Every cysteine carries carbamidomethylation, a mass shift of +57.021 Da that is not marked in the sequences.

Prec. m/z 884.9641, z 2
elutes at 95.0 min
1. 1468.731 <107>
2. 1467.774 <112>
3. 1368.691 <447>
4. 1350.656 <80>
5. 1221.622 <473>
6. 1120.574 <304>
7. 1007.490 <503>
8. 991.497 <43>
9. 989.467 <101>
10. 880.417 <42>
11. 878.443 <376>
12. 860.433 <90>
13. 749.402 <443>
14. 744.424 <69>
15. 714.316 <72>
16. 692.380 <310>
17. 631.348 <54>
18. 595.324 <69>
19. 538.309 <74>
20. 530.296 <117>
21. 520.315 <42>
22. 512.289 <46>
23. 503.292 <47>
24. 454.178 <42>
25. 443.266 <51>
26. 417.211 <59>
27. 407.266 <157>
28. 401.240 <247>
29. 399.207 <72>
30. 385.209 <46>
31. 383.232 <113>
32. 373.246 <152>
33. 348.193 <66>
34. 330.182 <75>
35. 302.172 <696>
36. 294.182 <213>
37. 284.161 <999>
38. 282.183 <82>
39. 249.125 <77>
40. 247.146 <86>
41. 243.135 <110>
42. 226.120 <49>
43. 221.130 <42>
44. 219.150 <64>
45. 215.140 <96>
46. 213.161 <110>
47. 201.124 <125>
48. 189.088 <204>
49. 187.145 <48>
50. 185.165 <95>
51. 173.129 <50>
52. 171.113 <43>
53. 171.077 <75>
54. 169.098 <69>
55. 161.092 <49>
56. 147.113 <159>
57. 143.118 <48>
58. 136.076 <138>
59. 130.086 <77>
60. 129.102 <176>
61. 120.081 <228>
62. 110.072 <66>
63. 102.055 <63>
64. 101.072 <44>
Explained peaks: y1+ +K 147.11; y2+ +F 294.18; y3+ +L 407.27; y4+ +M 538.31; y5+ +G 595.32; y6+ +P 692.38; y7+ +G 749.40; y8+ +E 878.44; y9+ +E 1007.49; y10+ +L 1120.57; y11+ +T 1221.62; y12+ +F 1368.69; b2+ +TS 189.09; b3+ +I 302.17; b4+ +V 401.24; y1-H2O+ 129.10; y1-NH3+ 130.09; y8-H2O+ 860.43; b2-H2O+ 171.08; b3-H2O+ 284.16; b4-H2O+ 383.23; b5-H2O+ 530.30; b6-H2O+ 631.35; b7-H2O+ 744.42; a2+ 161.09; a4+ 373.25; SI-CO internal 173.13; IV-CO internal 185.17; TL-CO internal 187.15; SI internal 201.12; IV internal 213.16; TL internal 215.14; VF-CO internal 219.15; FT-CO internal 221.13; LE internal 243.14; VF internal 247.15; FT internal 249.13; VFT-H2O internal 330.18; VFT internal 348.19; PGML internal 399.21; imm. E 102.06; imm. F 120.08
Peptide call: TSIVFTLEEGPGMLFK [0.99]
Precursor mass error: +1.1 ppm; Share of listed intensity explained: 85%; Neutral mass: 1767.914 Da; Order not fixed by the main ion series: T1-S2

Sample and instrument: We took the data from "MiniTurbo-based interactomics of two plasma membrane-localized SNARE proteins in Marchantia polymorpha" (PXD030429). Sample: Marchantia polymorpha. Protease used: trypsin. Data were collected with HCD fragmentation on Q Exactive.